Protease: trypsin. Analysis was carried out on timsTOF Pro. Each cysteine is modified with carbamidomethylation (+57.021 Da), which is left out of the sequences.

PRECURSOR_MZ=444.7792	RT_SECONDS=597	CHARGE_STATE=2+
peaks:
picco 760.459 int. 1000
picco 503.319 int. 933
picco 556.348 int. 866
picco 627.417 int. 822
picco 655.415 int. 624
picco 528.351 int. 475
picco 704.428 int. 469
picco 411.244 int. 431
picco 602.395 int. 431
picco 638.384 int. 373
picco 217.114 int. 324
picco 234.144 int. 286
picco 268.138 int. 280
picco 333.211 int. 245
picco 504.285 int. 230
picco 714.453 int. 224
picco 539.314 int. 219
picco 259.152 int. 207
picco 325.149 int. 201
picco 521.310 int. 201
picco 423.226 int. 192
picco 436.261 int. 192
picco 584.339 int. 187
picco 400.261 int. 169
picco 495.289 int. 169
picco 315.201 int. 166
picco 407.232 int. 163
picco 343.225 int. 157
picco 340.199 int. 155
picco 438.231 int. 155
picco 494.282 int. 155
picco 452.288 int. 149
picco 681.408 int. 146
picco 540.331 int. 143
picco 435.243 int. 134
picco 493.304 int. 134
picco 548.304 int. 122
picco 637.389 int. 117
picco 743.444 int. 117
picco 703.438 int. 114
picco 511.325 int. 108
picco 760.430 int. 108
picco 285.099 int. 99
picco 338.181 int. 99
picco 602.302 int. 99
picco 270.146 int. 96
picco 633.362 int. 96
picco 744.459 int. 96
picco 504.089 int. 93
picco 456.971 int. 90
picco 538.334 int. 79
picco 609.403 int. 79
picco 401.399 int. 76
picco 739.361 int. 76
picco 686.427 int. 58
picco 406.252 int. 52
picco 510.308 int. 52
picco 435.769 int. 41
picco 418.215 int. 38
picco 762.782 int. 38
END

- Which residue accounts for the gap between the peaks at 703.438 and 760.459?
  A residue mass of 57.021, that of glycine (G), matches the observed gap of 57.021.

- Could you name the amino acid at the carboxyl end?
  K (lysine).

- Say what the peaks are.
  y2 at 234.14, y3 at 333.21, y5 at 503.32, y6 at 602.40, y7 at 703.44, y8 at 760.46, b6 at 556.35, b7 at 655.42, y3-H2O at 315.20, b3-NH3 at 270.15, b6-H2O at 538.33, b6-NH3 at 539.31, b7-NH3 at 638.38, a6 at 528.35, a7 at 627.42, p-H2O++ at 435.77, p-NH3++ at 436.26

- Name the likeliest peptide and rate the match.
  KGTVGIVSK
Confidence in the match: secure
Could also be: nothing close

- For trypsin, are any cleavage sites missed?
  1 skipped, after K1.

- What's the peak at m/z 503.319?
  That's y5 at m/z 503.319, in other words the last 5 residues (GIVSK), charge 1+.

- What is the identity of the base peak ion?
  m/z 760.459 = y8; the last 8 residues (GTVGIVSK), charge 1+.

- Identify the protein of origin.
  Succinate--CoA ligase [ADP-forming] subunit alpha (sucD, A0A1J7CGN8), residues 145 to 153.